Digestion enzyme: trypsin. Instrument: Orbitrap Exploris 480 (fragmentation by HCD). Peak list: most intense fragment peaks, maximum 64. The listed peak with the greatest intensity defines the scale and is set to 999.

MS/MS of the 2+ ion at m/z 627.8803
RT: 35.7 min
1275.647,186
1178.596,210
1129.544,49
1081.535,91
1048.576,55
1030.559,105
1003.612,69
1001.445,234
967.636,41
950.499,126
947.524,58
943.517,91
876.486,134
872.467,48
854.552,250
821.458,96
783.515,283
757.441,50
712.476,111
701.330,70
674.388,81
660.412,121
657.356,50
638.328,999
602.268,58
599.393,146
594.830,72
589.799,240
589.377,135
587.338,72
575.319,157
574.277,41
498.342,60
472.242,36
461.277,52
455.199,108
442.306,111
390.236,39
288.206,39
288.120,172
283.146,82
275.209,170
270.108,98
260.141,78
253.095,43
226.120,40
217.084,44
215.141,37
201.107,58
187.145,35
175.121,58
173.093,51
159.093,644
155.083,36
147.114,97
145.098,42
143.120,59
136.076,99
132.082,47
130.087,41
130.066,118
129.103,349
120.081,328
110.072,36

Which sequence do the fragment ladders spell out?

The precursor has m/z 627.8803 and charge 2+, which gives a neutral mass of 1253.746 Da.

Here is the y series, read from the C-terminus and starting from water plus a proton (19.018):
y1 175.121: +156.103 = R
y2 288.206: +113.085 = L/I
y4 498.342: +210.136 = a mass that would fit L/I + P
y5 599.393: +101.051 = T
y6 712.476: +113.083 = L/I
y7 783.515: +71.039 = A
y8 854.552: +71.037 = A
y9 967.636: +113.084 = L/I
Remainder from the last y ion to MH+: 287.12 = a mass that would fit T + W

b series from the N-terminal end, starting value H+ (1.007):
b2 173.093: +172.086 = a mass that would fit A + T
b3 288.120: +115.027 = D
b5 472.242: +184.122 = a mass that would fit A + L/I

From these steps alone: {172.086}DLAALT{210.136}LR. Each L may be isoleucine.

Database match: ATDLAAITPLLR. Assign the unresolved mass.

AT accounts for the 172.086 gap (calc. 172.085).
PL accounts for the 210.136 gap (calc. 210.137).
Whole peptide: calculated 1253.734 Da, measured 1253.746.

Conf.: very strong
Interpreted peaks:
145.10,a2
155.08,b2-H2O
173.09,b2
175.12,y1
270.11,b3-H2O
288.12,b3
288.21,y2
472.24,b5
498.34,y4
599.39,y5
712.48,y6
783.52,y7
854.55,y8
967.64,y9